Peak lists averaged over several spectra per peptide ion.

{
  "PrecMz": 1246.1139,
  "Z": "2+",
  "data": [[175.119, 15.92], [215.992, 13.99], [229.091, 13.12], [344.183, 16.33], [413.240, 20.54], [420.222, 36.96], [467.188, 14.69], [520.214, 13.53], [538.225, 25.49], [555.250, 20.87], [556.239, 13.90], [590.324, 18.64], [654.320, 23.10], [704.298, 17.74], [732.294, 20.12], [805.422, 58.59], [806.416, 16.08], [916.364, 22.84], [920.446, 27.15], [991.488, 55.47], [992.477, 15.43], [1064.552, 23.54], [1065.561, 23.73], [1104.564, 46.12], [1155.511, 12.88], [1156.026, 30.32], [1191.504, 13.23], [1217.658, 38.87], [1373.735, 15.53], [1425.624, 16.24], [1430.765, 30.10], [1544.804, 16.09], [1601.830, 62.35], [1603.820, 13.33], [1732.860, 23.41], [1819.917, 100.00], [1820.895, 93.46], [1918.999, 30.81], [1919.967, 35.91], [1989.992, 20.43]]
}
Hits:
1. NGGTATAVSMGNGGVLLADSGAAVSGTR, 99%
Modifications: none
Calculated mass: 2490.2133 Da
Explained intensity: 72%
Order not shown by the fragments: N1-G3, T4-T6, G14-V15, S20-A22, A23-V24, S25-T27
Matched peaks:
175.119: y(1)
420.222: y(4)
590.324: y(6)
805.422: y(9)
920.446: y(10)
991.488: y(11)
1104.564: y(12)
1217.658: y(13)
1373.735: y(15)
1430.765: y(16)
1544.804: y(17)
1601.830: y(18)
1732.860: y(19)
1819.917: y(20)
1918.999: y(21)
1989.992: y(22)
229.091: b(3)
555.250: b(7)-H2O
556.239: b(7)-NH3
654.320: b(8)-H2O
413.240: int LLAD
806.416: y(9) M+1
992.477: y(11) M+1
1820.895: y(20) M+1

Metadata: The sample was prepared from Escherichia coli. The experiment used HCD for fragmentation.